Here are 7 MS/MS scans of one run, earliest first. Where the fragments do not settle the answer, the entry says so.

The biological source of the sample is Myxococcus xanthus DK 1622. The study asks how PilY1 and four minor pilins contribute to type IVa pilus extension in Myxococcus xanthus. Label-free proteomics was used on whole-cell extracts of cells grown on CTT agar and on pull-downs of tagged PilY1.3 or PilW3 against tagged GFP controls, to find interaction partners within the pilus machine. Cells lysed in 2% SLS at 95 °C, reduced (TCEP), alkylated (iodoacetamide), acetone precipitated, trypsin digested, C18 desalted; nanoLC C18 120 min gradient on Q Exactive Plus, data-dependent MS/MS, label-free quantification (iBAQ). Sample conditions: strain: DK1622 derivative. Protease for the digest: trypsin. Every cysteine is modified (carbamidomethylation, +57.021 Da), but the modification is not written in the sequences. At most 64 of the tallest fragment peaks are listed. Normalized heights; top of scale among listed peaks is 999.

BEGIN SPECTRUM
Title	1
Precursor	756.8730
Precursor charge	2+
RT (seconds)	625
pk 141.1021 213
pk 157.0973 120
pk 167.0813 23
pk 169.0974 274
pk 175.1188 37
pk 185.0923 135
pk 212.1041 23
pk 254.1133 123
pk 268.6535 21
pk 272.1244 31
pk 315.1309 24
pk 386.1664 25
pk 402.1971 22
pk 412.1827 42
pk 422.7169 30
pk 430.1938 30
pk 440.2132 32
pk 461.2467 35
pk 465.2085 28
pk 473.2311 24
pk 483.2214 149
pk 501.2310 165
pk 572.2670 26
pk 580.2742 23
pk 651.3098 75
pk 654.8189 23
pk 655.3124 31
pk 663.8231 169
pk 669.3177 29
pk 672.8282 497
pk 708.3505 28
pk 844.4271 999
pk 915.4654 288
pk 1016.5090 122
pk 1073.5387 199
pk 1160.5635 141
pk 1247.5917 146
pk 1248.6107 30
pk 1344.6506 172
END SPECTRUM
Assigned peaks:
m/z 175.1188: y1+ +R
m/z 461.2467: y5+
m/z 844.4271: y9+
m/z 422.7169: y9++
m/z 915.4654: y10+ +A
m/z 1016.5090: y11+ +T
m/z 1073.5387: y12+ +G
m/z 1160.5635: y13+ +S
m/z 1247.5917: y14+ +S
m/z 1344.6506: y15+ +P
m/z 672.8282: y15++
m/z 708.3505: y16++ +A
m/z 169.0974: b2+ +PA
m/z 440.2132: b5+ +PSS
m/z 669.3177: b8+ +GTA
m/z 572.2670: y13-NH3++
m/z 663.8231: y15-H2O++
m/z 580.2742: b7-H2O+
m/z 651.3098: b8-H2O+
m/z 141.1021: a2+
m/z 157.0973: int PS-CO
m/z 167.0813: int PS-H2O
m/z 185.0923: int PS
m/z 254.1133: int PSS-H2O
m/z 272.1244: int PSS
m/z 430.1938: int PSSGT
m/z 501.2310: int PSSGTA
Possible identities:
1. PAPSSGTAPSAQGGTAR (confidence 99%)
PTMs: none
Elemental formula: C61H101N21O24
Error: -0.9 ppm
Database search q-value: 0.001
Protein match: Organic solvent tolerance-like N-terminal domain-containing protein (MXAN_1059, Q1DDF3)
Protein's organism: Myxococcus xanthus
Residues the ladder does not order: P9-Q12, G13-A16

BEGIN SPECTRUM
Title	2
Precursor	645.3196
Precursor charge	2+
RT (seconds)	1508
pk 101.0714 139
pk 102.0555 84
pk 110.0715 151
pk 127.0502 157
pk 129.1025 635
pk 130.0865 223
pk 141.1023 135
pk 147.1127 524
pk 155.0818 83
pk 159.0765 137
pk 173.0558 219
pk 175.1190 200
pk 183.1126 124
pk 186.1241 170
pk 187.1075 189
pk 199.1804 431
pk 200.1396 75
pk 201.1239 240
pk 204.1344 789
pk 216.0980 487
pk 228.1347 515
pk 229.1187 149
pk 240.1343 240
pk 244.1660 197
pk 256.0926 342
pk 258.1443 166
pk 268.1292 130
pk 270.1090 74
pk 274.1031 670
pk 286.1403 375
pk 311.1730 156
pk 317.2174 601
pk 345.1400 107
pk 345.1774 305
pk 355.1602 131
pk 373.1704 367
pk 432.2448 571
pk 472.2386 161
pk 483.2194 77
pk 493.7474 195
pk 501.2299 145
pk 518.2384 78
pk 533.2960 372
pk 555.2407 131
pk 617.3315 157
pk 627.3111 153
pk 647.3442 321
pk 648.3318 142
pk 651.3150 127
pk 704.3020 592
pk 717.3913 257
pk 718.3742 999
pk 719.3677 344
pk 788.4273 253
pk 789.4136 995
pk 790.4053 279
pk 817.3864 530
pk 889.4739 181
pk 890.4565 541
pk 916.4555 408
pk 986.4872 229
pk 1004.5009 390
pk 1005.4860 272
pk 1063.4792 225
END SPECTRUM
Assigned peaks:
m/z 147.1127: y1+ +K
m/z 204.1344: y2+ +G
m/z 317.2174: y3+ +L
m/z 432.2448: y4+ +N(+0.98)
m/z 533.2960: y5+ +T
m/z 647.3442: y6+ +N
m/z 718.3742: y7+ +A
m/z 789.4136: y8+ +A
m/z 890.4565: y9+ +T
m/z 1004.5009: y10+ +N
m/z 173.0558: b2+ +GD
m/z 286.1403: b3+ +L
m/z 501.2299: b5+ +NT
m/z 129.1025: y1-H2O+
m/z 130.0865: y1-NH3+
m/z 186.1241: y2-H2O+
m/z 187.1075: y2-NH3+
m/z 986.4872: y10-H2O+
m/z 493.7474: y10-H2O++
m/z 268.1292: b3-H2O+
m/z 483.2194: b5-H2O+
m/z 555.2407: b6-NH3+
m/z 258.1443: a3+
m/z 200.1396: int LN-CO
m/z 201.1239: int DL-CO
m/z 216.0980: int NT
m/z 228.1347: int LN
m/z 229.1187: int DL
Possible identities:
1. GDLNTAANTN(+0.98)LGK (confidence 98%)
PTMs: deamidation on N10
Elemental formula: C52H88N16O22
Error: -1.0 ppm
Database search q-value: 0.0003
Protein match: Transporter, MotA/TolQ/ExbB proton channel family (MXAN_1448, Q1DCB8)
Protein's organism: Myxococcus xanthus
Residues the ladder does not order: G1-D2

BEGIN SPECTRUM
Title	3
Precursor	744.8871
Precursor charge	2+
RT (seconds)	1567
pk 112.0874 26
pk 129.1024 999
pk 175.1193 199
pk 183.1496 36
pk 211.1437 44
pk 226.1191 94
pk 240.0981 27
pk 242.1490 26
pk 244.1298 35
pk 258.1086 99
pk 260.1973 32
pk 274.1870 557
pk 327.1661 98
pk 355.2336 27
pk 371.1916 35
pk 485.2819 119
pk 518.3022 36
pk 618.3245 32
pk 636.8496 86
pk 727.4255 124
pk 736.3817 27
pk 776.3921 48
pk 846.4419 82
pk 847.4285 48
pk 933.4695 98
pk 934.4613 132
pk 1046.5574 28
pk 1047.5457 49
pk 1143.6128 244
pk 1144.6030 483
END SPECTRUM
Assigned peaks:
m/z 175.1193: y1+ +R
m/z 776.3921: y7+
m/z 847.4285: y8+ +A
m/z 934.4613: y9+ +S
m/z 1047.5457: y10+ +L
m/z 1144.6030: y11+ +P
m/z 636.8496: y12++ +K
m/z 327.1661: b3-H2O+
m/z 736.3817: parent-NH3++
m/z 112.0874: Imm-R-NH3
Possible identities:
1. TDKPLSAANITSN(+0.98)R (confidence 80%)
2. TDKPLSAAN(+0.98)ITSNR (confidence 15%)
Protein match: tRNA pseudouridine synthase D (truD, Q1D5D5)
Protein's organism: Myxococcus xanthus

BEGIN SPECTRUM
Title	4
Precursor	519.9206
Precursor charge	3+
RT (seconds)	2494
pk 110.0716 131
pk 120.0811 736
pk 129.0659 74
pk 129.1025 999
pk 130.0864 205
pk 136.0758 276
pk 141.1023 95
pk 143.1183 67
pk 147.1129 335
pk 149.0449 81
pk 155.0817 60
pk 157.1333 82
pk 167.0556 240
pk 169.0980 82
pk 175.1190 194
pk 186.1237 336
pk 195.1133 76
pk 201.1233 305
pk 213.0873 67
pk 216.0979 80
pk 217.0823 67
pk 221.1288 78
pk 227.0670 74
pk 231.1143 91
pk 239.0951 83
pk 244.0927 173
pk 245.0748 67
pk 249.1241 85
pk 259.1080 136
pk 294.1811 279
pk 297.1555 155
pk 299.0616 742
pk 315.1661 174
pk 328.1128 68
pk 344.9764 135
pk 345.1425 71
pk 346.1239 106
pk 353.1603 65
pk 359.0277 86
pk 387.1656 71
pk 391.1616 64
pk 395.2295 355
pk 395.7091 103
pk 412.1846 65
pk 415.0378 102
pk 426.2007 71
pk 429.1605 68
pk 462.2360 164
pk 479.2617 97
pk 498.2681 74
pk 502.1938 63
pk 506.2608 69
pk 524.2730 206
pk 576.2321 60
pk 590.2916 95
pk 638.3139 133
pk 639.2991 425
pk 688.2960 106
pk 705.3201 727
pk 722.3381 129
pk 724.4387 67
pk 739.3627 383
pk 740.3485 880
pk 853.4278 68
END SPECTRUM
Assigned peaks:
m/z 147.1129: y1+ +K
m/z 294.1811: y2+ +F
m/z 395.2295: y3+ +T
m/z 524.2730: y4+ +E
m/z 639.2991: y5+ +N(+0.98)
m/z 740.3485: y6+ +T
m/z 853.4278: y7+ +I
m/z 186.1237: b2+ +GK
m/z 315.1661: b3+ +E
m/z 462.2360: b4+ +F
m/z 590.2916: b5+ +Q
m/z 705.3201: b6+ +D
m/z 353.1603: b6++
m/z 129.1025: y1-H2O+
m/z 130.0864: y1-NH3+
m/z 506.2608: y4-H2O+
m/z 722.3381: y6-H2O+
m/z 169.0980: b2-NH3+
m/z 297.1555: b3-H2O+
m/z 688.2960: b6-NH3+
m/z 216.0979: int QD-CO
m/z 217.0823: int TN(+0.98)
m/z 221.1288: int TF-CO
m/z 227.0670: int N(+0.98)E-H2O
m/z 231.1143: int TF-H2O
m/z 244.0927: int QD
m/z 245.0748: int N(+0.98)E
m/z 249.1241: int TF
m/z 328.1128: int TN(+0.98)E-H2O
m/z 346.1239: int TN(+0.98)E
m/z 391.1616: int FQD
m/z 120.0811: Imm-F
Possible identities:
1. GKEFQDITN(+0.98)ETFK (confidence 95%)
PTMs: deamidation on N9
Elemental formula: C69H104N16O25
Error: +2.6 ppm
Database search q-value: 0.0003
Protein match: Alkyl hydroperoxide reductase C (ahpC, Q1DC07)
Protein's organism: Myxococcus xanthus
Residues the ladder does not order: G1-K2

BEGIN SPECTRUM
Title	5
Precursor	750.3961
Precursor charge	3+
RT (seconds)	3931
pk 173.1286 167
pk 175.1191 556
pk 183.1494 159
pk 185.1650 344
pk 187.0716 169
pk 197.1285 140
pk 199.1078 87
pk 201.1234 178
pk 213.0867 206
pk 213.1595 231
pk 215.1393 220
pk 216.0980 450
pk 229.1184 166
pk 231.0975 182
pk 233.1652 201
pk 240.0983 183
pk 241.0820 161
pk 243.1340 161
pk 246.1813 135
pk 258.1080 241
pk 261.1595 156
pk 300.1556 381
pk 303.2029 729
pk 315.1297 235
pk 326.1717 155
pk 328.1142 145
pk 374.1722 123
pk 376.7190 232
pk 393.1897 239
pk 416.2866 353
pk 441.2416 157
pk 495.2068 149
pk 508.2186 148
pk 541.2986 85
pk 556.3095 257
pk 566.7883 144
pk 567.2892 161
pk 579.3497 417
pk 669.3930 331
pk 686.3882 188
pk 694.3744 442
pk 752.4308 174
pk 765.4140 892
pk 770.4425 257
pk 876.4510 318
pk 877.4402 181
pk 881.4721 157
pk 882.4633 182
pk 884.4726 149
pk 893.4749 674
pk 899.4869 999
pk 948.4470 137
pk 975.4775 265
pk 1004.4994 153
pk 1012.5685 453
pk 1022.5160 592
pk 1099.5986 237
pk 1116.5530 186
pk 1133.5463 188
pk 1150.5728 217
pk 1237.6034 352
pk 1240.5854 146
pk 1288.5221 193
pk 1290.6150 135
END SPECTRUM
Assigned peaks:
m/z 246.1813: y2+ +VK
m/z 303.2029: y3+ +G
m/z 416.2866: y4+ +I
m/z 579.3497: y5+ +Y
m/z 694.3744: y6+ +D
m/z 765.4140: y7+ +A
m/z 893.4749: y8+ +Q
m/z 1022.5160: y9+ +E
m/z 1150.5728: y10+ +Q
m/z 1237.6034: y11+ +S
m/z 1004.4994: y18++
m/z 556.3095: b5+
m/z 669.3930: b6+ +L
m/z 770.4425: b7+ +T
m/z 899.4869: b8+ +E
m/z 1012.5685: b9+ +L
m/z 1099.5986: b10+ +S
m/z 876.4510: y8-NH3+
m/z 1133.5463: y10-NH3+
m/z 566.7883: y10-H2O++
m/z 752.4308: b7-H2O+
m/z 376.7190: b7-H2O++
m/z 881.4721: b8-H2O+
m/z 882.4633: b8-NH3+
m/z 441.2416: b8-H2O++
m/z 541.2986: b10-H2O++
m/z 173.1286: int LS-CO
m/z 187.0716: int N(+0.98)A
m/z 197.1285: int LT-H2O
m/z 201.1234: int LS
m/z 213.0867: int TE-H2O
m/z 215.1393: int LT
m/z 216.0980: int SQ
m/z 229.1184: int LN(+0.98)
m/z 231.0975: int TE
m/z 240.0983: int QE-H2O
m/z 243.1340: int EL
m/z 258.1080: int QE
m/z 300.1556: int LN(+0.98)A
m/z 315.1297: int N(+0.98)AQ
m/z 567.2892: y10-H2O++ iso1
Possible identities:
1. KLN(+0.98)AQLTELSQEQADYIGVK (confidence 85%)
2. KLNAQ(+0.98)LTELSQEQADYIGVK (confidence 5%)
PTMs: deamidation on N3
Elemental formula: C98H161N25O35
Error: +3.5 ppm
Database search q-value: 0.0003
Protein match: Adenosylhomocysteinase (ahcY, Q1CY84)
Protein's organism: Myxococcus xanthus
Residues the ladder does not order: K1-L2, N3-Q5, V19-K20

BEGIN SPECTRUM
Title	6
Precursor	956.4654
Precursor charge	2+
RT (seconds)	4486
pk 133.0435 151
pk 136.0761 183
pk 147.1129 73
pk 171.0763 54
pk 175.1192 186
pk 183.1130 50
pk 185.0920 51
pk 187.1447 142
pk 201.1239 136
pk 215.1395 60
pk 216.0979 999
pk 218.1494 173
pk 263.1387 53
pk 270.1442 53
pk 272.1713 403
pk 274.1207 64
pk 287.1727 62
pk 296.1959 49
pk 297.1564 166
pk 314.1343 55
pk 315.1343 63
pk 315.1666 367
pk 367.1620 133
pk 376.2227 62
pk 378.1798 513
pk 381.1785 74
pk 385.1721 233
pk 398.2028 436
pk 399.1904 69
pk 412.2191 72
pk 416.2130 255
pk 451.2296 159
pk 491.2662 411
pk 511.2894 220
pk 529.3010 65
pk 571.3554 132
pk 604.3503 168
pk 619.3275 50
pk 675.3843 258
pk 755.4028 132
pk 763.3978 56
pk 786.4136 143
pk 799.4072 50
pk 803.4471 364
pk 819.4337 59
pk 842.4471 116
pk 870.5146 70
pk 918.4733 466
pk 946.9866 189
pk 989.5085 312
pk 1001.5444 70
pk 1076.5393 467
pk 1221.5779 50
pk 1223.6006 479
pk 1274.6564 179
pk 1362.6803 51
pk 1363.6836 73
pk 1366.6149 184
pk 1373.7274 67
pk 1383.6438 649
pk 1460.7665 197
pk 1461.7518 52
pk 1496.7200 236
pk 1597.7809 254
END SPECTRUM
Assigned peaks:
m/z 147.1129: y1+ +K
m/z 218.1494: y2+ +A
m/z 378.1798: y3+ +C
m/z 491.2662: y4+ +L
m/z 604.3503: y5+ +L
m/z 675.3843: y6+ +A
m/z 803.4471: y7+ +Q
m/z 918.4733: y8+ +N(+0.98)
m/z 989.5085: y9+ +A
m/z 1076.5393: y10+ +S
m/z 1223.6006: y11+ +F
m/z 1383.6438: y12+ +C
m/z 1496.7200: y13+ +L
m/z 1597.7809: y14+ +T
m/z 216.0979: b2+ +TN
m/z 315.1666: b3+ +V
m/z 416.2130: b4+ +T
m/z 529.3010: b5+ +L
m/z 201.1239: y2-NH3+
m/z 786.4136: y7-NH3+
m/z 451.2296: y8-NH3++
m/z 1366.6149: y12-NH3+
m/z 297.1564: b3-H2O+
m/z 398.2028: b4-H2O+
m/z 399.1904: b4-NH3+
m/z 511.2894: b5-H2O+
m/z 287.1727: a3+
m/z 187.1447: int TL-CO
m/z 215.1395: int TL
m/z 274.1207: int LC
m/z 133.0435: Imm-C(cam)
Possible identities:
1. TNVTLCFSAN(+0.98)QALLCAK (confidence 99%)
PTMs: deamidation on N10
Elemental formula: C81H134N22O27S2
Error: -3.5 ppm
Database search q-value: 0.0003
Protein match: Probable transaldolase (tal, Q1CZW4)
Protein's organism: Myxococcus xanthus
Residues the ladder does not order: T1-N2

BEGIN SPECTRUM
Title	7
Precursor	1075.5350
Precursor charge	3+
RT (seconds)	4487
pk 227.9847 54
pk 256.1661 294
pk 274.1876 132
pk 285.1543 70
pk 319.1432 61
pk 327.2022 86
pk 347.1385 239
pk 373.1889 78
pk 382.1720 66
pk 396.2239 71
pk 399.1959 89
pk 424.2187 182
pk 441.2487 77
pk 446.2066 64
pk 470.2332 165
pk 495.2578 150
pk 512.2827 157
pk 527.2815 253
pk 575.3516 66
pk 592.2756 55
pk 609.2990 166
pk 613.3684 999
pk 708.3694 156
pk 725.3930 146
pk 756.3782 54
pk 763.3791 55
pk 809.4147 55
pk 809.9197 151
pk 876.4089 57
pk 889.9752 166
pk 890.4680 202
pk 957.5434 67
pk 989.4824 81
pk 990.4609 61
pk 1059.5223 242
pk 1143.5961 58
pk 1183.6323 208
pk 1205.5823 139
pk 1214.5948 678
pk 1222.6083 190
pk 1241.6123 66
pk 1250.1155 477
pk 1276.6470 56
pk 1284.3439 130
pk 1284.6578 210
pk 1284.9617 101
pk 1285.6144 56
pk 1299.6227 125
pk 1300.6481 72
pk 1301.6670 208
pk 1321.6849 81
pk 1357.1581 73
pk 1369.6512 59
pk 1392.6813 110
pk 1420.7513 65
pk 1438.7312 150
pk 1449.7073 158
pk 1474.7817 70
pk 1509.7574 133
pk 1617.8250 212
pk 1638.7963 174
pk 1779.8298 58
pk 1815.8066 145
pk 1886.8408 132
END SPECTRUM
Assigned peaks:
m/z 274.1876: y2+ +VR
m/z 613.3684: y5+ +PIE
m/z 1143.5961: y11+
m/z 1301.6670: y13+ +GT
m/z 1438.7312: y14+ +H
m/z 1509.7574: y15+ +A
m/z 1638.7963: y16+ +E
m/z 1214.5948: y23++
m/z 1250.1155: y24++ +A
m/z 1299.6227: y25++ +V
m/z 256.1661: b3+ +AAL
m/z 327.2022: b4+ +A
m/z 441.2487: b5+ +N
m/z 512.2827: b6+ +A
m/z 725.3930: b8+ +NV
m/z 990.4609: b20++
m/z 1284.6578: y13-NH3+
m/z 1205.5823: y23-H2O++
m/z 1241.6123: y24-NH3++
m/z 424.2187: b5-NH3+
m/z 495.2578: b6-NH3+
m/z 609.2990: b7-NH3+
m/z 708.3694: b8-NH3+
m/z 285.1543: int ANV
m/z 399.1959: int NANV
Possible identities:
1. AALANANVAPSDVDYIEAHGTGTSLGDPIEVR as its M+1 isotope (confidence 90%)
PTMs: none
Elemental formula: C138H219N39O50
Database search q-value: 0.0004
Protein match: Polyketide synthase (MXAN_4527, Q1D3S8)
Protein's organism: Myxococcus xanthus
Residues the ladder does not order: A1-L3, P10-I16, G22-D27, P28-E30, V31-R32